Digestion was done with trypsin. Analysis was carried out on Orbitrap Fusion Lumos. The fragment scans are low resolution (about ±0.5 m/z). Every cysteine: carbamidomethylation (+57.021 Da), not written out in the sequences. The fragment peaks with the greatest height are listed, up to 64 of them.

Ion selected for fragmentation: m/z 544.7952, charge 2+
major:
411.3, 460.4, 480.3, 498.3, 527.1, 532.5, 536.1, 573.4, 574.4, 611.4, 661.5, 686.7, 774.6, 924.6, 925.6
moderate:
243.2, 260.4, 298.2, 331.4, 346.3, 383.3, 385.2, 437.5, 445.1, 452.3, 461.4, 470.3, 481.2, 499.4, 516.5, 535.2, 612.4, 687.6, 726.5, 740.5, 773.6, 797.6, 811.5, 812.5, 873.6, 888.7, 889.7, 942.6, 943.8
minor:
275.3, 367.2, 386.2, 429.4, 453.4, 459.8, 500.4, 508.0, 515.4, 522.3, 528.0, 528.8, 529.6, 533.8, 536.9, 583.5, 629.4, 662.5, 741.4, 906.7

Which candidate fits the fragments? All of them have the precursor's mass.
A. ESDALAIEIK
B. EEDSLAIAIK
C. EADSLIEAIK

The answer is C. Matches (b and y ions) = 6 for A, 7 for B and 12 for C.

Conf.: secure, 99%
Matched peaks: 260.4 is y2+, 298.2 is b3-H2O+, 331.4 is y3+, 385.2 is b4-H2O+, 460.4 is y4+, 461.4 is y4+ 13C, 480.3 is y9++, 498.3 is b5-H2O+, 499.4 is b5-H2O+ 13C, 516.5 is b5+, 536.1 is parent-H2O++, 573.4 is y5+, 574.4 is y5+ 13C, 611.4 is b6-H2O+, 612.4 is b6-H2O+ 13C, 629.4 is b6+, 686.7 is y6+, 687.6 is y6+ 13C, 740.5 is b7-H2O+, 741.4 is b7-H2O+ 13C, 773.6 is y7+, 811.5 is b8-H2O+, 812.5 is b8-H2O+ 13C, 888.7 is y8+, 889.7 is y8+ 13C, 924.6 is b9-H2O+, 925.6 is b9-H2O+ 13C